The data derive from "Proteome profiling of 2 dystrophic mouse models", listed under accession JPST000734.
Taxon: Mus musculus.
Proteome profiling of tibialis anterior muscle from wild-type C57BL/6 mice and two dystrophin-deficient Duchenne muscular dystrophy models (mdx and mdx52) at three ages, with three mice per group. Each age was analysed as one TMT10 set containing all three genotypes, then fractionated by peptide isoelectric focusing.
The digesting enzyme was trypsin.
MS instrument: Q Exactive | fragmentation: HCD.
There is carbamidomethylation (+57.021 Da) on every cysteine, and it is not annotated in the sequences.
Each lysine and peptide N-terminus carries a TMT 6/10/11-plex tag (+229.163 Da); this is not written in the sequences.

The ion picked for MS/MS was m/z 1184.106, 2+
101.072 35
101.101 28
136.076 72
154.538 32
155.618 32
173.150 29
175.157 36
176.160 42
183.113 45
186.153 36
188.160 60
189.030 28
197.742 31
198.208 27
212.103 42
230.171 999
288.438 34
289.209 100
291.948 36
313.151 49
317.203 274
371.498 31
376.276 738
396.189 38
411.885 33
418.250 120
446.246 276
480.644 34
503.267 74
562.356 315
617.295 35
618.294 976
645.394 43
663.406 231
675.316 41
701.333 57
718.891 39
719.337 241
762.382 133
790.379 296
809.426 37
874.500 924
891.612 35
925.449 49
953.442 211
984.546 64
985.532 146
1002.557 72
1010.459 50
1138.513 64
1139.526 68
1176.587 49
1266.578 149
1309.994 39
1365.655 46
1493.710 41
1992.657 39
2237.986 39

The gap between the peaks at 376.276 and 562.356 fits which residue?
The gap equals 186.080 and corresponds to tryptophan (W), which has a residue mass of 186.079.

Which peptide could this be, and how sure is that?
SEGDTAYGQQVQPNTWK, 99%

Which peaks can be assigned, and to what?
230.171 = tag ion, 618.294 = b4, 874.500 = y5, 376.276 = y1, 562.356 = y2, 790.379 = b6, 446.246 = b2, 317.203 = b1, 719.337 = b5, 663.406 = y3, 953.442 = b7, 1266.578 = b10, 985.532 = y6-NH3, 762.382 = a6, 418.250 = a2, 289.209 = a1, 503.267 = b3, 1002.557 = y6, 136.076 = immonium Y, 1139.526 = b9 13C, 1138.513 = b9, 984.546 = y6-H2O, 701.333 = b5-H2O, 1010.459 = b8, 313.151 = int(PNT), 925.449 = a7, 1365.655 = b11, 645.394 = y3-H2O, 212.103 = int(PN), 1493.710 = b12, 101.072 = immonium Q

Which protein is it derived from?
Lipoma-preferred partner homolog (Lpp, Q8BFW7), residues 312 to 328.